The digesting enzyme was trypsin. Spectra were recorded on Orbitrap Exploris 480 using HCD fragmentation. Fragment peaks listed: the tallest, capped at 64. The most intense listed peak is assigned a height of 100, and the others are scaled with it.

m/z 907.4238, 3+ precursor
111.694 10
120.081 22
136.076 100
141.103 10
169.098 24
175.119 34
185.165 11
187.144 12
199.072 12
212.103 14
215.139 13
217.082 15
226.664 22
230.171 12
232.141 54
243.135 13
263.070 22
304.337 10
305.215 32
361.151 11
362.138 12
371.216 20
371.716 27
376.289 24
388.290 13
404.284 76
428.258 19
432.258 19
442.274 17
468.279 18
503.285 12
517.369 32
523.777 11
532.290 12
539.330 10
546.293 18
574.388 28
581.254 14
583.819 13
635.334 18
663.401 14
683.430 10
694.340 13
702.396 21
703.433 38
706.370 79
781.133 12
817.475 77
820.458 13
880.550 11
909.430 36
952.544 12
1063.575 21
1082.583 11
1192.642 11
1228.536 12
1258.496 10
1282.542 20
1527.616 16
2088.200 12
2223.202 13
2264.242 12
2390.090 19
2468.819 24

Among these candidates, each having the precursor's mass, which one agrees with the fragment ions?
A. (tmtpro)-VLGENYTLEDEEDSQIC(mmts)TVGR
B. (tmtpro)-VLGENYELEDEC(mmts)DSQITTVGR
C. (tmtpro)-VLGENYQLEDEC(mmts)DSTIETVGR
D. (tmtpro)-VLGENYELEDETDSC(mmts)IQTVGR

The answer is A. For the b and y ions, the match counts are 13 for A, 9 for B, 9 for C and 10 for D.

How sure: high
Labelled peaks: 136.08 -> Y immonium, 817.48 -> b5, 404.28 -> b1, 232.14 -> y2, 703.43 -> b4, 909.43 -> y8, 175.12 -> y1, 517.37 -> b2, 305.22 -> cleaved tag, 574.39 -> b3, 376.29 -> a1, 1063.58 -> b7-H2O, 1282.54 -> y11, 2390.09 -> b18, 432.26 -> y4, 581.25 -> y5, 243.14 -> internal LE, 694.34 -> y6, 215.14 -> internal TL, 187.14 -> internal TL-CO